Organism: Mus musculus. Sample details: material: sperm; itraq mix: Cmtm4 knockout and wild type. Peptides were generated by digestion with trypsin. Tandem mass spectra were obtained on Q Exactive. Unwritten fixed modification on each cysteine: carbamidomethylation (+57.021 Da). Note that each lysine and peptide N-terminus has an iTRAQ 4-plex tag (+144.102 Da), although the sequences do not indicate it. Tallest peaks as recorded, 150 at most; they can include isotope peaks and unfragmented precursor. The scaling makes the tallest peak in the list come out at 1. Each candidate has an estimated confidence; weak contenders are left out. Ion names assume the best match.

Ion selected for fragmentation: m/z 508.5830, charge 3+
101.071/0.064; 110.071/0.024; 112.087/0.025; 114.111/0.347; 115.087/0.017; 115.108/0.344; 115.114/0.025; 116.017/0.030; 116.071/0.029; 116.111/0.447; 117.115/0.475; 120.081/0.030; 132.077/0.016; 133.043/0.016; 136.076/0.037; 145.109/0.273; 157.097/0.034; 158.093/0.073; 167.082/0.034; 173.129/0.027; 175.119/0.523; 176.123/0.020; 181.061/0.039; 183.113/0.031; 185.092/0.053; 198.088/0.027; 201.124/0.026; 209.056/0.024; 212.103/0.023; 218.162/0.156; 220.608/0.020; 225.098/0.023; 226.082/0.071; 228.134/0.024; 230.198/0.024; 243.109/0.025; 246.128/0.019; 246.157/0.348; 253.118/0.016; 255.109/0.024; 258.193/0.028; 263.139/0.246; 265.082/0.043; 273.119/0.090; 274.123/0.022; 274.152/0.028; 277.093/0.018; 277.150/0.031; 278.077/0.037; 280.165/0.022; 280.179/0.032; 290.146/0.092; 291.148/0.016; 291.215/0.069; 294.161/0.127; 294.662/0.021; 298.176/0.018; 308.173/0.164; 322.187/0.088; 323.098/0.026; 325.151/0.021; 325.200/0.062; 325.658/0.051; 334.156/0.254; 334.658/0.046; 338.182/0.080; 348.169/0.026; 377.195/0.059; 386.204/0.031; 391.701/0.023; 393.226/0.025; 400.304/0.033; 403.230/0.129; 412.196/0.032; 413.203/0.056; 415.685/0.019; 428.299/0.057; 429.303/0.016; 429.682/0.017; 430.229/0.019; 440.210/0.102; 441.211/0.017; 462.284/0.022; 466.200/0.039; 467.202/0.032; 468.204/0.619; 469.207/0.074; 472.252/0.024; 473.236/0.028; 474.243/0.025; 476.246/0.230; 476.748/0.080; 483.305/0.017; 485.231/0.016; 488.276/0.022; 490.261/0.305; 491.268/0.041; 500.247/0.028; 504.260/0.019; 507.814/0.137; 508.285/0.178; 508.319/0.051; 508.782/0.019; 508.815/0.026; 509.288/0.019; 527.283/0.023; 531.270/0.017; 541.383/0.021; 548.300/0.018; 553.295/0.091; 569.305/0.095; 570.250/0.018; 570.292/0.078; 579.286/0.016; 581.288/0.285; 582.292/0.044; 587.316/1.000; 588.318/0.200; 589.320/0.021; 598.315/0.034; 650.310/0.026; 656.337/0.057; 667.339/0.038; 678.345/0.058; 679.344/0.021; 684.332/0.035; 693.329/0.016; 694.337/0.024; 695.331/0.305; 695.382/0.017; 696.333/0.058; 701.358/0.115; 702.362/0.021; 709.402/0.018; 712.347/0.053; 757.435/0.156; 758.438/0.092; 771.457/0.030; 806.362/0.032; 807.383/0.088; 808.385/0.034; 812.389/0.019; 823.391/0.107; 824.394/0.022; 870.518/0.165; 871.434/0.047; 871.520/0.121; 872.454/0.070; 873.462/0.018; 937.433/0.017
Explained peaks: 101.071 imm(Q) | 112.087 imm(R-NH3) | 114.111 tag reporter | 115.108 tag reporter | 115.114 tag reporter | 116.111 tag reporter | 117.115 tag reporter | 133.043 imm(C(cam)) | 136.076 imm(Y) | 145.109 intact tag | 157.097 int. PS-CO | 158.093 y1-NH3+ | 167.082 int. PS-H2O | 173.129 int. SL-CO | 175.119 y1+ | 176.123 y1+ isotope | 183.113 int. SL-H2O | 185.092 int. PS | 201.124 int. SL | 212.103 int. NP | 228.134 int. LN | 243.109 int. NQ | 246.128 int. CL-CO | 273.119 y2-NH3+ | 274.123 int. CL | 280.165 int. PSL-H2O | 280.179 a1+ | 290.146 y2+ | 291.148 y2+ isotope | 294.161 y5++ | 294.662 y5++ isotope | 298.176 int. PSL | 308.173 b1+ | 386.204 y3-NH3+ | 403.230 y3+ | 413.203 int. PSLD | 440.210 a2+ | 441.211 a2+ isotope | 468.204 b2+ | 469.207 b2+ isotope | 472.252 y4-H2O+ | 473.236 y4-NH3+ | 490.261 y4+ | 491.268 y4+ isotope | 553.295 a3+ | 569.305 y5-H2O+ | 570.292 y5-NH3+ | 581.288 b3+ | 582.292 b3+ isotope | 587.316 y5+ | 588.318 y5+ isotope | 589.320 y5+ 2nd isotope | 667.339 a4+ | 684.332 y6-NH3+ | 695.331 b4+ | 696.333 b4+ isotope | 701.358 y6+ | 702.362 y6+ isotope | 806.362 b5-NH3+ | 812.389 y7-NH3+ | 823.391 b5+ | 824.394 b5+ isotope | 937.433 b6+
Putative IDs:
1. YCLNQNPSLDR: 0.99
PTMs: only the fixed ones | Molecular formula: C61[13C]3H102N19[15N]O21S | Calculated monoisotopic mass: 1522.7320 Da | Precursor mass error: -3.2 ppm | Bond coverage: 10 of 10 | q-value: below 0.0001 | Source protein: Sperm microtubule inner protein 8 (Spmip8, Q6IMH0) | Position in protein: 175-185 | Species: Mus musculus